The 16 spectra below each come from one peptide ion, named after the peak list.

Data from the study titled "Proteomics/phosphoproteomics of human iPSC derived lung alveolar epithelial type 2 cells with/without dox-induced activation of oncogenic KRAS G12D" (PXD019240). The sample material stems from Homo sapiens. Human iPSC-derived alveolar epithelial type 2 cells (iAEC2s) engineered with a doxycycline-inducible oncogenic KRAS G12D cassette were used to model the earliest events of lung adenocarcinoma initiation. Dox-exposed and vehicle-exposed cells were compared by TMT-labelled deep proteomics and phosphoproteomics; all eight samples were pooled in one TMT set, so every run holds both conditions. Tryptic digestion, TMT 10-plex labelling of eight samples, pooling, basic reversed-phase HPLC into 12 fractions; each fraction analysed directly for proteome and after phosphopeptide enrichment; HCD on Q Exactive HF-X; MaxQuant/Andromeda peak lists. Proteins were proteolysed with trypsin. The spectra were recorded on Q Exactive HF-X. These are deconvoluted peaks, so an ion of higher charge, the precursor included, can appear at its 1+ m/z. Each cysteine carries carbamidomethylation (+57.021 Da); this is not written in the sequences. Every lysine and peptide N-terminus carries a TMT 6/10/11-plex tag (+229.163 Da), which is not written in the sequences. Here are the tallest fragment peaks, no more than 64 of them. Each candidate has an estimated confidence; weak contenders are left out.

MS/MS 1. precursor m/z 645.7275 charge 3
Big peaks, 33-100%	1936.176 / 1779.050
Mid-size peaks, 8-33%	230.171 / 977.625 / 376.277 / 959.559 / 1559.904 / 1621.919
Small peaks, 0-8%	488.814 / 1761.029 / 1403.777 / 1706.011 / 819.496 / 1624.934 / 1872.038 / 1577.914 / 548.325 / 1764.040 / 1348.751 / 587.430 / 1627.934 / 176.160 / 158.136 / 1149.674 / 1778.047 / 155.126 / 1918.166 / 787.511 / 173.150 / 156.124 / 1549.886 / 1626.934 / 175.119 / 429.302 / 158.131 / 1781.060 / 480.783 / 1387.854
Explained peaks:
mz,ion
376.28,y1
548.33,y3
488.81,y5(2+)
1348.75,y9
587.43,b1
787.51,b3
959.56,b5
1387.85,b7
1559.90,b9
230.17,cleaved tag
Suggested sequence: KAEGDAKGDK (prob. 90%)
Calculated mass: 1934.1608 Da

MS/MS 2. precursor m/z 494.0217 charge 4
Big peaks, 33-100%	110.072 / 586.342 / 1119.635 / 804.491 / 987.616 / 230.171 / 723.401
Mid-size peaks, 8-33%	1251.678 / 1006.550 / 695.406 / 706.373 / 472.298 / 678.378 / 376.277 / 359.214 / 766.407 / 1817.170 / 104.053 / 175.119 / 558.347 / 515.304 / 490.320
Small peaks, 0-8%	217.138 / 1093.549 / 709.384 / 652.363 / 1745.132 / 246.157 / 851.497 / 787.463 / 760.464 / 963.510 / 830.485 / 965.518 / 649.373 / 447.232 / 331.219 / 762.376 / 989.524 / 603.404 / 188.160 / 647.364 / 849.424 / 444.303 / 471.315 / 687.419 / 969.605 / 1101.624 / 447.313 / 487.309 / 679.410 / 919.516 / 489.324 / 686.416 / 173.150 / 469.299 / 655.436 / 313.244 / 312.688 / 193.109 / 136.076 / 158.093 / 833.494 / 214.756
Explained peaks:
mz,ion
376.28,y1
804.49,y5
919.52,y6
1006.55,y7
1119.64,y8
359.21,b1
472.30,b2
586.34,b3
723.40,b4
686.42,y4-17
787.46,y5-17
989.52,y7-17
1101.62,y8-18
706.37,b4-17
331.22,a1
444.30,a2
558.35,a3
695.41,a4
104.05,M immonium
110.07,H immonium
230.17,cleaved tag
Suggested sequence: ELNHMLSDTGNRK (prob. 98%)
Calculated mass: 1972.0566 Da

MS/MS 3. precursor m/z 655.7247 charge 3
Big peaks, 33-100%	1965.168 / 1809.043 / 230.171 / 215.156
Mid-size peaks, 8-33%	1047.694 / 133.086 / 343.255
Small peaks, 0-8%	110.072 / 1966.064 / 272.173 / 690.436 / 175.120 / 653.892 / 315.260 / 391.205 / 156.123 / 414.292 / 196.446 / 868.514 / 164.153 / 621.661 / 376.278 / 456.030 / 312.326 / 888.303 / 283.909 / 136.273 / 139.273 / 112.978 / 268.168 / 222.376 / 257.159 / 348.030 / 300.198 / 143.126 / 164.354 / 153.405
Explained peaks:
mz,ion
376.28,y1
690.44,y5
1047.69,y6
653.89,y9(2+)
343.26,b1
414.29,b2
315.26,a1
1965.17,prec
230.17,cleaved tag
Suggested sequence: LAGTSGSDKGLSGK (prob. 90%)
Calculated mass: 1964.1511 Da

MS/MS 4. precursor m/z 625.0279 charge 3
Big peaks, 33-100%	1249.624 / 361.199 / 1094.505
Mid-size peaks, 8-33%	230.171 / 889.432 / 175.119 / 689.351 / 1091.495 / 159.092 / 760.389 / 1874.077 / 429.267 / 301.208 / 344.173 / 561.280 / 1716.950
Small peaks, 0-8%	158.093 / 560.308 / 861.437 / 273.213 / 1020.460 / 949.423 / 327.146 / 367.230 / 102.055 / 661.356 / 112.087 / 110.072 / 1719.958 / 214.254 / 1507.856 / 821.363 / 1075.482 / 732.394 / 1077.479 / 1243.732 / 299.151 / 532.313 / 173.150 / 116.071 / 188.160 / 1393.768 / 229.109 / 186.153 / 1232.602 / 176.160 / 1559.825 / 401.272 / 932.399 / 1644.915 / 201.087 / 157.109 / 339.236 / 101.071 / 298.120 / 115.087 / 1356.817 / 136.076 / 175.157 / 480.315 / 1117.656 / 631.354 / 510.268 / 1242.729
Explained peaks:
mz,ion
175.12,y1
631.35,y6
1117.66,y8
1393.77,y10
367.23,b1
480.32,b2
1242.73,b6
157.11,y1-18
158.09,y1-17
339.24,a1
101.07,Q immonium
102.06,E immonium
110.07,H immonium
112.09,R-17 immonium
230.17,cleaved tag
Suggested sequence: HLFEKELAGQSR (prob. 90%)
Calculated mass: 1872.0623 Da

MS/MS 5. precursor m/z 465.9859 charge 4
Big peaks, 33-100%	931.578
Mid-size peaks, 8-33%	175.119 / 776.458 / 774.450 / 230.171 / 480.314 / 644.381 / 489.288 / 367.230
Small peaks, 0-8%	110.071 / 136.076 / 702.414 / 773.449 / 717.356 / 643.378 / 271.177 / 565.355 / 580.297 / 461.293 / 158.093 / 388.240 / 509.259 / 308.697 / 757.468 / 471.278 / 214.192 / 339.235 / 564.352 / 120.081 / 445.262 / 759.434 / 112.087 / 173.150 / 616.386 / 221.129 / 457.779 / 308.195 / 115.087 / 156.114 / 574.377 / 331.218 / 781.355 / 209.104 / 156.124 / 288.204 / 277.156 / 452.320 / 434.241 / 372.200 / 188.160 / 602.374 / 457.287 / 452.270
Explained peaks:
mz,ion
175.12,y1
781.36,y6
331.22,b1
388.24,b2
489.29,b3
602.37,b4
158.09,y1-17
372.20,y3-64
509.26,y4-64
580.30,y5-64
717.36,y6-64
471.28,b3-18
461.29,a3
574.38,a4
110.07,H immonium
112.09,R-17 immonium
120.08,F immonium
230.17,cleaved tag
Suggested sequence: TGTITTFEHAHNM[+15.9949]R (prob. 90%)
Calculated mass: 1859.9151 Da

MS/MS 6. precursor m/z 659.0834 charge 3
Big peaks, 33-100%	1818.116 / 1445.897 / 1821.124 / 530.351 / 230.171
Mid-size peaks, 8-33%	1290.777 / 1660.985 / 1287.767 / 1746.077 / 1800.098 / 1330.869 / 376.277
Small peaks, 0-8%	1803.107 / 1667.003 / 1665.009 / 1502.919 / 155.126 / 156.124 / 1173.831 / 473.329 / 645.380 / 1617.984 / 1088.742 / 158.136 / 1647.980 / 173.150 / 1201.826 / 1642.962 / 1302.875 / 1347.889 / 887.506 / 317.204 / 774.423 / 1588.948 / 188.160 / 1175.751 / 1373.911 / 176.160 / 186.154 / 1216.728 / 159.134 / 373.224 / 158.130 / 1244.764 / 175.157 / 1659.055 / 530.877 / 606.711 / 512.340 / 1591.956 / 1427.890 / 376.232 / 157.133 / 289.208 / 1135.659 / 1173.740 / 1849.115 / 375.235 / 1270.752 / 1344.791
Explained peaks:
mz,ion
376.28,y1
473.33,y2
530.35,y3
645.38,y4
774.42,y5
887.51,y6
1244.76,y7
1659.06,y9
317.20,b1
1088.74,b4
1201.83,b5
1330.87,b6
1445.90,b7
1502.92,b8
512.34,y3-18
1427.89,b7-18
289.21,a1
1173.83,a5
1302.88,a6
230.17,cleaved tag
Suggested sequence: SGKKLEDGPK (prob. 99%)
Calculated mass: 1974.2285 Da

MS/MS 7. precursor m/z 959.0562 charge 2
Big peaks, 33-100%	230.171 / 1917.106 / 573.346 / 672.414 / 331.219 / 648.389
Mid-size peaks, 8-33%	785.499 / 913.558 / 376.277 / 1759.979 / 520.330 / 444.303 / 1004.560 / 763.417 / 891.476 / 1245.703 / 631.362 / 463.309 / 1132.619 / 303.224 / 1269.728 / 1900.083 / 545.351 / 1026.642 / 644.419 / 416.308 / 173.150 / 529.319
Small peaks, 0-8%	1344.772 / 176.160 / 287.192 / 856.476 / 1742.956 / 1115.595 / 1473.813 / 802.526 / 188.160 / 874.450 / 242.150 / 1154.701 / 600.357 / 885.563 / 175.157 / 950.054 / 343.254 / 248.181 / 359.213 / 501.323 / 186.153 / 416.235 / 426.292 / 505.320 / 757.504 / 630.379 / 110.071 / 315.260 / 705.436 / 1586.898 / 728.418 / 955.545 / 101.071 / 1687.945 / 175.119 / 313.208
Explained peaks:
mz,ion
376.28,y1
463.31,y2
520.33,y3
648.39,y4
763.42,y5
891.48,y6
1004.56,y7
1132.62,y8
1245.70,y9
1344.77,y10
1473.81,y11
1586.90,y12
331.22,b1
444.30,b2
573.35,b3
672.41,b4
785.50,b5
913.56,b6
1026.64,b7
1154.70,b8
1269.73,b9
630.38,y4-18
631.36,y4-17
874.45,y6-17
1115.60,y8-17
426.29,b2-18
303.22,a1
416.31,a2
545.35,a3
644.42,a4
757.50,a5
885.56,a6
950.05,prec-18(2+)
1917.11,prec
242.15,int(LQ)
101.07,Q immonium
230.17,cleaved tag
Suggested sequence: TIEVLQLQDQGSK (prob. 99%)
Calculated mass: 1916.0984 Da

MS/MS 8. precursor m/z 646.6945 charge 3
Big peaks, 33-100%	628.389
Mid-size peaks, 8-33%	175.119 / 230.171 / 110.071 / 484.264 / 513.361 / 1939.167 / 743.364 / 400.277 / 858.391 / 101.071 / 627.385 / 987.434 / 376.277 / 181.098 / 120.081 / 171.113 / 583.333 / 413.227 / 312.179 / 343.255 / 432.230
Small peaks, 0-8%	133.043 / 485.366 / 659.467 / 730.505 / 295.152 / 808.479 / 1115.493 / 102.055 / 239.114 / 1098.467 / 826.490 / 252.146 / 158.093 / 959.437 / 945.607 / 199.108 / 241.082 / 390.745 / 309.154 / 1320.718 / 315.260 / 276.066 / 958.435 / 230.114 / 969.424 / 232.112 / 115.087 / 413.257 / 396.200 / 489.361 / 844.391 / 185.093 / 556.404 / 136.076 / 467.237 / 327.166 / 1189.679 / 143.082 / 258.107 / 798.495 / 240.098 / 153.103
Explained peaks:
mz,ion
376.28,y1
489.36,y2
659.47,y4
730.51,y5
432.23,b2
844.39,b6
958.44,b7
102.06,E immonium
110.07,H immonium
230.17,cleaved tag
Suggested sequence: SDPEGENIHAGLLK (prob. 90%)
Calculated mass: 1937.0624 Da

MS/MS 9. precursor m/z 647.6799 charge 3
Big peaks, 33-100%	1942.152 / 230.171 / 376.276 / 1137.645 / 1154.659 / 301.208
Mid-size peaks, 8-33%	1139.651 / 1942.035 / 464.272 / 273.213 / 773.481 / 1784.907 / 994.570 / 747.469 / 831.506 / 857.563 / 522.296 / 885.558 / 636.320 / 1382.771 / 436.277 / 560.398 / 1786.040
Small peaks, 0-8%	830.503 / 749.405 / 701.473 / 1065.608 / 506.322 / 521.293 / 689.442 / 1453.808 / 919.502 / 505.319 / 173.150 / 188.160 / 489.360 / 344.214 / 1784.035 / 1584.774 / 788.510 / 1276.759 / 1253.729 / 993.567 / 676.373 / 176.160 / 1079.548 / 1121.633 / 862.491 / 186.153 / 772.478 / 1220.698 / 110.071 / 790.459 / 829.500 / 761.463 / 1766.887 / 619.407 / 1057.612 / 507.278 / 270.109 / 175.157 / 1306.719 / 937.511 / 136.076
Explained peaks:
mz,ion
376.28,y1
747.47,y4
344.21,b1
507.28,b2
636.32,b3
749.41,b4
862.49,b5
1079.55,b7
136.08,Y immonium
230.17,cleaved tag
Suggested sequence: NYELLCGDNTRK (prob. 90%)
Calculated mass: 1940.0191 Da

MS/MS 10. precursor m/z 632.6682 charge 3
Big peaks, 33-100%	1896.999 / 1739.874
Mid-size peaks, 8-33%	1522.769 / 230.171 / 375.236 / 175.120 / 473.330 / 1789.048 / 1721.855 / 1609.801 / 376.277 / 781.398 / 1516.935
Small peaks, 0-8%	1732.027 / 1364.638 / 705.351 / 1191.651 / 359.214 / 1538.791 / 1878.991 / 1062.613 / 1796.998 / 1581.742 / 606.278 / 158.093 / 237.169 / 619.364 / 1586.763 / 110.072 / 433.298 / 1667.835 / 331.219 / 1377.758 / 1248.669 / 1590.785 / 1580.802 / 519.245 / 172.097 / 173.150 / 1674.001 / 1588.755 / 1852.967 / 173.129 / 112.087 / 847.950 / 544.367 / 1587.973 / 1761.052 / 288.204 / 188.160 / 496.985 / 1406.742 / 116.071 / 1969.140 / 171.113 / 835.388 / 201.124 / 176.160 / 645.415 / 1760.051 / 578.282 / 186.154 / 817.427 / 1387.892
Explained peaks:
mz,ion
175.12,y1
288.20,y2
375.24,y3
1062.61,y8
1377.76,y11
359.21,b1
519.25,b2
606.28,b3
705.35,b4
1191.65,b6
1248.67,b7
1406.74,b9
158.09,y1-17
1590.79,b11-18
331.22,a1
578.28,a3
112.09,R-17 immonium
230.17,cleaved tag
Suggested sequence: ECSVEKGTGDSLR (prob. 99%)
Calculated mass: 1894.9824 Da

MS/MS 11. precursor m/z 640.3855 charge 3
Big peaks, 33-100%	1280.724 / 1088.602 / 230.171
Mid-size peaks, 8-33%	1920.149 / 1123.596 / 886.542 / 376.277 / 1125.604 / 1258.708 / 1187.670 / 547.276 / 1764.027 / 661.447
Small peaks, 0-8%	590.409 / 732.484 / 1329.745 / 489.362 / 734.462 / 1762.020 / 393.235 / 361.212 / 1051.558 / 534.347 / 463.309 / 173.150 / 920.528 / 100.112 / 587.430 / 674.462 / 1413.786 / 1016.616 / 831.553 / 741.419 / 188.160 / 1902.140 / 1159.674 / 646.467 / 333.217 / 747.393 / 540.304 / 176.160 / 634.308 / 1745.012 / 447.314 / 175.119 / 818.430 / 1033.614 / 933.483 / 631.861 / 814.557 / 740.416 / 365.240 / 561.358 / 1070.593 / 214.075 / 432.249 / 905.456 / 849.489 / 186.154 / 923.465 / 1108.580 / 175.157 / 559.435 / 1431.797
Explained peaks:
mz,ion
376.28,y1
489.36,y2
590.41,y3
661.45,y4
732.48,y5
831.55,y6
1033.61,y8
587.43,b1
674.46,b2
886.54,b4
1088.60,b6
1187.67,b7
1258.71,b8
1329.75,b9
1070.59,b6-18
559.44,a1
646.47,a2
1159.67,a7
230.17,cleaved tag
Suggested sequence: KSPDSDVAATLK (prob. 99%)
Calculated mass: 1918.1344 Da

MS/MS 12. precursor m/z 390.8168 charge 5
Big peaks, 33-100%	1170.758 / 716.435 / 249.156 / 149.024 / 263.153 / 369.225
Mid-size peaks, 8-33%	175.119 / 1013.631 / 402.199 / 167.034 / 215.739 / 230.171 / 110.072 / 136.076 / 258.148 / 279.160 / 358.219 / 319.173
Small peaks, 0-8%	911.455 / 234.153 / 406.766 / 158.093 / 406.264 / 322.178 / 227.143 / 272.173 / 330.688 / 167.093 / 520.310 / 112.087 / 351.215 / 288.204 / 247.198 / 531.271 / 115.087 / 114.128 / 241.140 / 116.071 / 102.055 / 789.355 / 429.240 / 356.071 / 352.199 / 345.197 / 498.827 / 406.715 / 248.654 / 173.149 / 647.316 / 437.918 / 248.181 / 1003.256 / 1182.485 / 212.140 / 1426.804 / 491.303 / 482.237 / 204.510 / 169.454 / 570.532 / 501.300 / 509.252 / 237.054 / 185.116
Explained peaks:
mz,ion
175.12,y1
272.17,y2
369.23,y3
185.12,y3(2+)
520.31,y7(2+)
263.15,b3(2+)
911.46,b6
158.09,y1-17
351.22,y3-18
352.20,y3-17
102.06,E immonium
110.07,H immonium
112.09,R-17 immonium
230.17,cleaved tag
Suggested sequence: GTHDRDPSEKPPR (prob. 90%)
Calculated mass: 1949.0485 Da

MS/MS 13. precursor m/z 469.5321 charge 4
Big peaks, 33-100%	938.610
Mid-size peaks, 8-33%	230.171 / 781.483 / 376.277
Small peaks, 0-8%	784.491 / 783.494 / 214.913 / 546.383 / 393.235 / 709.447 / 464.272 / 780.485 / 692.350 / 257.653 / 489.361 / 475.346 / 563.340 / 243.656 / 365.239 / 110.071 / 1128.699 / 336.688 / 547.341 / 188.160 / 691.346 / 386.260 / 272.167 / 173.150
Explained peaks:
mz,ion
376.28,y1
547.34,y3
257.65,b2(2+)
336.69,b4(2+)
1128.70,b6
110.07,H immonium
230.17,cleaved tag
Suggested sequence: FHGTVKAENGK (prob. 90%)
Calculated mass: 1874.0983 Da

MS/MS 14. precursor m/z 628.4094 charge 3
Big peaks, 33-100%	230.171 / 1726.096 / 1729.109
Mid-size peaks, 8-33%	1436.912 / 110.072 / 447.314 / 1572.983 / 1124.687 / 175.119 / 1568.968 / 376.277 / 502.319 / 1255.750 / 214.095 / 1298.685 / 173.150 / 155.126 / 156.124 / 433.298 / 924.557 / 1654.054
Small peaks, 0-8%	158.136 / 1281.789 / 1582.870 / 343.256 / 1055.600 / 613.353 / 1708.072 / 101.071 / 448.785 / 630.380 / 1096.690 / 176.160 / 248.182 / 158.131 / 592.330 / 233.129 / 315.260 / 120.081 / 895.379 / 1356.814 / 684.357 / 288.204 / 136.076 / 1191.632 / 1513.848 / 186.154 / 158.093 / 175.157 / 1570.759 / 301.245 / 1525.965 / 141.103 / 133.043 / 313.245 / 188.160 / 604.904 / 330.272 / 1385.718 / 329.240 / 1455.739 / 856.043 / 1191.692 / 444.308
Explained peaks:
mz,ion
376.28,y1
447.31,y2
604.90,b4(2+)
1436.91,b6
136.08,Y immonium
230.17,cleaved tag
Suggested sequence: TKYKLDAK (prob. 90%)
Calculated mass: 1882.2063 Da

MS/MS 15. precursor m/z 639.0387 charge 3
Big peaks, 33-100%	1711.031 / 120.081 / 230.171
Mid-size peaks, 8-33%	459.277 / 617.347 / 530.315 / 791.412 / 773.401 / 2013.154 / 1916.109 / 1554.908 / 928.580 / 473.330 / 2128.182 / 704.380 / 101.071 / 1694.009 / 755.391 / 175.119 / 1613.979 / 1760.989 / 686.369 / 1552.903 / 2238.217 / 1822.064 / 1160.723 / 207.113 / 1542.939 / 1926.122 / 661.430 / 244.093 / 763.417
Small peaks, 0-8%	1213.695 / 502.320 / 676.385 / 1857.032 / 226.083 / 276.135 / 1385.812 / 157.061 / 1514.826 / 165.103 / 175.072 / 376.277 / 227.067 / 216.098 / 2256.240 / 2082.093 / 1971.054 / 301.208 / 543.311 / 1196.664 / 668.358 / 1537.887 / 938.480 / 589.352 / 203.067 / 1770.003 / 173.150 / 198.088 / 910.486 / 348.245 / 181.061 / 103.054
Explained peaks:
mz,ion
175.12,y1
1160.72,y8
301.21,b1
543.31,b3
755.39,b5
1514.83,b10
101.07,Q immonium
230.17,cleaved tag
Suggested sequence: AQNPDAKTTELIR (prob. 90%)
Calculated mass: 1914.0940 Da

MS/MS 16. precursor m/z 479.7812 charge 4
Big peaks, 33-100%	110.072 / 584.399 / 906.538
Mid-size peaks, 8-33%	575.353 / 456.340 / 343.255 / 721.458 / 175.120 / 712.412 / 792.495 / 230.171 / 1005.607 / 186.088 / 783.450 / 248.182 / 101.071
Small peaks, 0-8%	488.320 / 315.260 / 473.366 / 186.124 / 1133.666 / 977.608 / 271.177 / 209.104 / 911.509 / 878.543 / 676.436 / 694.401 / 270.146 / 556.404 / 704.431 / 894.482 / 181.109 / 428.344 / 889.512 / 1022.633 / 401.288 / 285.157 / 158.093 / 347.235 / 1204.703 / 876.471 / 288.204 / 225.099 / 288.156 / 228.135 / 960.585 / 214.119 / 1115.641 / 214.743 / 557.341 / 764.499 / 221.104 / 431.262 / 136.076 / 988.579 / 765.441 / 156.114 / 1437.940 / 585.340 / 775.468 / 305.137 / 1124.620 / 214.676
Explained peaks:
mz,ion
175.12,y1
288.20,y2
401.29,y3
488.32,y4
575.35,y5
712.41,y6
783.45,y7
911.51,y8
1124.62,y10
343.26,b1
456.34,b2
584.40,b3
721.46,b4
792.50,b5
906.54,b6
1005.61,b7
1133.67,b8
1204.70,b9
158.09,y1-17
271.18,y2-17
557.34,y5-18
694.40,y6-18
765.44,y7-18
894.48,y8-17
704.43,b4-17
775.47,b5-17
889.51,b6-17
988.58,b7-17
315.26,a1
428.34,a2
556.40,a3
764.50,a5
878.54,a6
977.61,a7
181.11,int(HA-28)
186.09,int(AN)
186.12,int(NV-28)
209.10,int(HA)
214.12,int(NV)
225.10,int(HS)
228.14,int(VQ)
270.15,int(SSL-18)
285.16,int(ANV)
288.16,int(SSL)
101.07,Q immonium
110.07,H immonium
230.17,cleaved tag
Suggested sequence: LIQHANVQAHSSLIR (prob. 99%)
Calculated mass: 1915.0955 Da